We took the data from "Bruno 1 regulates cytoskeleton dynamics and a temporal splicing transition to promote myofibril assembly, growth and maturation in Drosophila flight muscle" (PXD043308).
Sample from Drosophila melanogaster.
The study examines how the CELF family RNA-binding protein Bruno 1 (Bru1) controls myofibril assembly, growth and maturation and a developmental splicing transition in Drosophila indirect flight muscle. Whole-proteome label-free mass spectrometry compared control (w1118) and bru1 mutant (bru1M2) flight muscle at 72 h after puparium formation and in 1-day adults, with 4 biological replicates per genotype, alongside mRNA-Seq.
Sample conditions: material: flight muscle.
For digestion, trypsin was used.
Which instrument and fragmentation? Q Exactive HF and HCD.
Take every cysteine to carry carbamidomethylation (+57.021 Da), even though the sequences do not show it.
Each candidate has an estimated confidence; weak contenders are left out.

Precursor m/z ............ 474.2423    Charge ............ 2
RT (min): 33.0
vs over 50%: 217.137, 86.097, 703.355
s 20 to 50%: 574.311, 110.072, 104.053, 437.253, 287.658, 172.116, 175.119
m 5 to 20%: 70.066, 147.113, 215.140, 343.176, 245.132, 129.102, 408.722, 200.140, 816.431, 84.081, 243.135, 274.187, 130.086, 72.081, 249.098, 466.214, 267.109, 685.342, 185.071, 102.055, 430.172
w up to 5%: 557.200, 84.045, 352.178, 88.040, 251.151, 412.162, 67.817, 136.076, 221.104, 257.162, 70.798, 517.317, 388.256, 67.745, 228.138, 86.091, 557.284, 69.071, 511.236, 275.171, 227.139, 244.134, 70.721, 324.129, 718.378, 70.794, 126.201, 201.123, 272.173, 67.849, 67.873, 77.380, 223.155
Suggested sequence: MIEHYVR
Match probability: 0.99
PTMs: none; Formula: C42H66N12O11S; Precursor error: +0.6 ppm; Bonds covered: 6 of 6; Measured neutral mass: 946.470 Da
Peaks accounted for: 72.081 = imm(V) | 84.045 = imm(E-H2O) | 86.097 = imm(L/I) | 102.055 = imm(E) | 104.053 = imm(M) | 110.072 = imm(H) | 136.076 = imm(Y) | 175.119 = y1 | 215.140 = int IE-CO | 217.137 = a2 | 243.135 = int IE | 245.132 = b2 | 249.098 = int EH-H2O | 257.162 = y2-NH3 | 267.109 = int EH | 274.187 = y2 | 287.658 = y4++ | 343.176 = y5-H2O++ | 352.178 = y5++ | 408.722 = y6++ | 412.162 = int EHY-H2O | 430.172 = int EHY | 437.253 = y3 | 511.236 = b4 | 557.284 = y4-NH3 | 574.311 = y4 | 685.342 = y5-H2O | 703.355 = y5 | 816.431 = y6